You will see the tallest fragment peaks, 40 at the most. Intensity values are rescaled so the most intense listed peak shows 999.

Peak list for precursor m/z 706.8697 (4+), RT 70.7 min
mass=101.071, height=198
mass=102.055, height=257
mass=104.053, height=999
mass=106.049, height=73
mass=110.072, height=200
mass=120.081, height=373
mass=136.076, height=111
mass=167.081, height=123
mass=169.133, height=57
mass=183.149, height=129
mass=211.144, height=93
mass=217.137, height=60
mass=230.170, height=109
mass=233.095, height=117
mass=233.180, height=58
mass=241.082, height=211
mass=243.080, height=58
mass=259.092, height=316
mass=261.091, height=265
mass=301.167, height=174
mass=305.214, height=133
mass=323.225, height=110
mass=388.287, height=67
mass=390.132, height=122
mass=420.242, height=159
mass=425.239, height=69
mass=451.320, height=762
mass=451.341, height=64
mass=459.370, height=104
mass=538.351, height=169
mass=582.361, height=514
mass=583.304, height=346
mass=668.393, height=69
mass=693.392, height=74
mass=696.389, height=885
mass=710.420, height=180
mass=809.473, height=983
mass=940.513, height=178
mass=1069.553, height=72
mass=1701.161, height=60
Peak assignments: immonium Q (101.071); immonium E (102.055); immonium M (104.053); immonium F (120.081); immonium Y (136.076); ME-CO internal (233.095); EE-H2O internal (241.082); ME-H2O internal (243.080); EE internal (259.092); ME internal (261.091); cleaved tag (305.214); MEE internal (390.132); b1 (420.242); y1 (451.320); y2 (582.361); b2 (583.304); a3 (668.393); y3-NH3 (693.392); b3 (696.389); y3 (710.420); b4 (809.473); b5 (940.513); b6 (1069.553)
Likeliest peptide: [+304.2071]-DYLLMEEEFIRNQEQMK[+304.2071], probability 0.99
Mods: a TMTpro tag on the N-terminus and a TMTpro tag on K17
Precursor mass error: +2.3 ppm
Explained intensity: 81%
Source protein: 26S proteasome regulatory subunit 4 (PSMC1, P62191)
Protein's organism: Homo sapiens
Observed mass: 2823.450 Da
Order not shown by the fragments: E7-E14

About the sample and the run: Sample organism: Homo sapiens. The proteins were cleaved with trypsin. The mass spectrometer used was Q Exactive, with HCD as the fragmentation method.